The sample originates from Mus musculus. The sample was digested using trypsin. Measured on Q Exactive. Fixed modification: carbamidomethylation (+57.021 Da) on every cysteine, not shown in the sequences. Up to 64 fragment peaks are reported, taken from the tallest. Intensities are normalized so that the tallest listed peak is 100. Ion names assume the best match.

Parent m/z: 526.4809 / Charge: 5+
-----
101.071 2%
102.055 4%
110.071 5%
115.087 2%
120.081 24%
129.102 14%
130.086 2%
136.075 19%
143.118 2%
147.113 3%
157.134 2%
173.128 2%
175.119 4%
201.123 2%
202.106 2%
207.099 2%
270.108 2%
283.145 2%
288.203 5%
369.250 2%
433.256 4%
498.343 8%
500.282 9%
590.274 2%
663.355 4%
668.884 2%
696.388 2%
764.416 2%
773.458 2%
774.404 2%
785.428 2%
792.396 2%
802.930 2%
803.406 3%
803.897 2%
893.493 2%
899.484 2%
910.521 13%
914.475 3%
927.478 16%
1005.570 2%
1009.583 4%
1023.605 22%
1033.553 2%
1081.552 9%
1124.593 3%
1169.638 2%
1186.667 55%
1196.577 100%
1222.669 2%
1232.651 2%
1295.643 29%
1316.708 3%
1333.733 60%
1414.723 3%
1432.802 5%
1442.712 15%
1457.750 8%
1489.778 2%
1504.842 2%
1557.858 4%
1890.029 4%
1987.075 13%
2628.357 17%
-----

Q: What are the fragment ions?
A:
175.119 → y1
773.458 → y6
910.521 → y7
1023.605 → y8
1186.667 → y9
1333.733 → y10
1432.802 → y11
802.930 → y13²⁺
764.416 → b7
927.478 → b8
1081.552 → b10
1196.577 → b11
1295.643 → b12
1442.712 → b13
893.493 → y7-NH3
1169.638 → y9-NH3
1316.708 → y10-NH3
590.274 → b11-NH3²⁺
899.484 → a8
1414.723 → a13
270.108 → int(PGD)
102.055 → imm E
110.071 → imm H
120.081 → imm F
136.075 → imm Y

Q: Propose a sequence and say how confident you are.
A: RPPGREAYPGDVFYLHSRLLER
Assignment confidence: near certain

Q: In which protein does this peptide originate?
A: ATP synthase F(1) complex subunit alpha, mitochondrial (Atp5f1a, Q03265), residues 330 to 351.

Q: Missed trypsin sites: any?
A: Number missed: 2, directly after R5 and R18.

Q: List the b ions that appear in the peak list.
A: b7, b8, b10, b11, b12 and b13.